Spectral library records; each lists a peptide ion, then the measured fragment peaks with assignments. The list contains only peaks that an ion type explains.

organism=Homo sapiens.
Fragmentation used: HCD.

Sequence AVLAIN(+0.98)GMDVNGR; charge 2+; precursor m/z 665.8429
143.119:19.4 a2;157.134:9.1 internal LA-CO;171.113:29.6 b2;185.129:18.5 internal LA;284.197:56.1 b3
298.213:4.2 internal LAI;327.240:21.8 a4;337.162:3.0 y6-H2O++;346.184:8.0 y3;355.235:67.8 b4
440.322:6.8 a5;445.253:15.7 y4;468.319:11.1 b5;560.281:8.6 y5;691.321:7.0 y6
748.344:22.1 y7;846.351:7.4 y8-NH3;863.370:100.0 y8;976.452:39.8 y9;1160.570:3.0 y11
Certainty: 99%